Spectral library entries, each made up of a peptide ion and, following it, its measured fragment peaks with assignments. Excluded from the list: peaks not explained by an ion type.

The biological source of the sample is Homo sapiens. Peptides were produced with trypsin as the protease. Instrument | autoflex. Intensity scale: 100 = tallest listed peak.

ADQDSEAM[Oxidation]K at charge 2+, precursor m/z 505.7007
277.118 7 y2-17
315.128 30 b3
359.120 8 internal DQD
365.184 23 y3
403.672 18 y7-18(2+)
404.163 37 y7-17(2+)
413.130 11 b4-17
461.677 7 y8-17(2+)
470.187 10 y8(2+)
494.220 17 y4
497.200 7 precursor-17(2+)
517.177 8 b5
563.252 7 y5-18
581.254 46 y5
632.285 17 y6-64
679.244 8 y6-17
696.285 100 y6
760.341 12 y7-64
807.314 31 y7-17
824.340 50 y7
922.357 25 y8-17
Match confidence: 99%

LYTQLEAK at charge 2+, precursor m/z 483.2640
218.149 19 y2
347.189 11 y3
460.283 24 y4
588.329 9 y5
689.381 100 y6
852.448 65 y7
Match confidence: 99%

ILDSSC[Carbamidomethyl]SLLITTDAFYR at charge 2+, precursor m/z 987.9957
316.148 3 internal LDS
342.197 9 b3
429.229 4 b4
485.248 6 y3
498.261 3 b5-18
556.281 6 y4
658.287 3 b6-18
671.316 7 y5
676.294 9 b6
735.328 10 a7
745.316 13 b7-18
763.327 17 b7
772.359 36 y6
858.409 9 b8-18
873.411 100 y7
876.408 35 b8
931.448 4 y16(2+)
971.495 10 b9-18
978.988 12 precursor-18(2+)
1084.562 6 b10-18
1099.576 39 y9
1102.585 15 b10
1103.580 18 b10 iso1
1212.675 11 y10
1299.685 9 y11
Match confidence: 99%